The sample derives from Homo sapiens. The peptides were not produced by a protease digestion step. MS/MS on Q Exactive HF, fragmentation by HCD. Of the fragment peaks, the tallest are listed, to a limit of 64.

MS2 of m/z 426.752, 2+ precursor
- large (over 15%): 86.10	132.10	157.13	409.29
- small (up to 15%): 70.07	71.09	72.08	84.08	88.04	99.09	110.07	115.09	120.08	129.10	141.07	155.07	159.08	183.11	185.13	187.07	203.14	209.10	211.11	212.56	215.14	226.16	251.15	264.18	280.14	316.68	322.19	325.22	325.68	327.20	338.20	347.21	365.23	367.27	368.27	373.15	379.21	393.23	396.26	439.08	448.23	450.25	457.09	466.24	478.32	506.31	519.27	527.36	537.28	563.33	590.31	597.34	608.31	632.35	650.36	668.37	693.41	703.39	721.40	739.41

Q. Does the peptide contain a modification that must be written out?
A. No.

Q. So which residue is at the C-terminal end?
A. Leucine or isoleucine (L/I)

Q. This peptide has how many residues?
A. The peptide is 9 residues long.

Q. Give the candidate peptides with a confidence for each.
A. LAAHLGSAL
Estimated probability: 0.99
Alternatives: -

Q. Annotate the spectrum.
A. L/I immonium at 86.10, H immonium at 110.07, y1 at 132.10, int. SA-H2O at 141.07, a2 at 157.13, int. SA at 159.08, b2 at 185.13, y2 at 203.14, int. AH at 209.10, int. HL at 251.15, int. AAH at 280.14, b7-H2O 2+ at 316.68, int. AHL at 322.19, b7 2+ at 325.68, a4 at 365.23, int. AHLG at 379.21, b4 at 393.23, a5 at 478.32, b5 at 506.31, b6 at 563.33, y6 at 597.34, b7-H2O at 632.35, b7 at 650.36, y7 at 668.37, a8 at 693.41, b8-H2O at 703.39, b8 at 721.40, y8 at 739.41

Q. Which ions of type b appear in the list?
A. b2, b4, b5, b6, b7 and b8.